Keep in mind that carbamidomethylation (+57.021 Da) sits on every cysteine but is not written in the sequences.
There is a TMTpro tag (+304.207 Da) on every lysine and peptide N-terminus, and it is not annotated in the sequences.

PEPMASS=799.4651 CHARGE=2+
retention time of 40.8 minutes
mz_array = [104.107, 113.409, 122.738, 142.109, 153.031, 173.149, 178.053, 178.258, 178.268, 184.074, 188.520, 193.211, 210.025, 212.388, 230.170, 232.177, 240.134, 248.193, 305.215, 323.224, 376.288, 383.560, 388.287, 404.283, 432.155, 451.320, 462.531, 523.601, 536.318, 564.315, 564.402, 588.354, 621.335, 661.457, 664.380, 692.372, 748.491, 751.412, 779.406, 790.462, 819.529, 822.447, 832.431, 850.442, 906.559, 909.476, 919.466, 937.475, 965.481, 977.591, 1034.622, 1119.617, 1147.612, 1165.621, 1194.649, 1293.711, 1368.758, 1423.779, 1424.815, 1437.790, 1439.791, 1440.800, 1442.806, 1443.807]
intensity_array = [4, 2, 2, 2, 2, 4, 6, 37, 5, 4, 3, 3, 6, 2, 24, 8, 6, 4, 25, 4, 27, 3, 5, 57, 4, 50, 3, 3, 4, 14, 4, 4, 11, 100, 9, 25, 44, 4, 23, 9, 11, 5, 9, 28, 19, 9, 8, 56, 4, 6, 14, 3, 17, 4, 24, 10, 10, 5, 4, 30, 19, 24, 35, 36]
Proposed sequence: VCGASASPLK, 0.99
Mods: only the fixed ones | Calculated monoisotopic mass: 1596.9155 Da | Mass error: +0.1 ppm | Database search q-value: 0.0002 | Order not shown by the fragments: none
Identified fragments: 305.22 (tag ion) | 376.29 (a1) | 404.28 (b1) | 451.32 (y1) | 536.32 (a2) | 564.32 (b2) | 564.40 (y2) | 621.34 (b3) | 661.46 (y3) | 664.38 (a4) | 692.37 (b4) | 748.49 (y4) | 751.41 (a5) | 779.41 (b5) | 790.46 (prec-18^2) | 819.53 (y5) | 822.45 (a6) | 832.43 (b6-18) | 850.44 (b6) | 906.56 (y6) | 909.48 (a7) | 919.47 (b7-18) | 937.48 (b7) | 977.59 (y7) | 1034.62 (y8) | 1119.62 (a9) | 1147.61 (b9) | 1194.65 (y9)

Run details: The origin of the sample is Mus musculus. The sample: material: heart. The proteins underwent trypsin digestion. Precursors were fragmented using HCD; instrument: Orbitrap Fusion Lumos.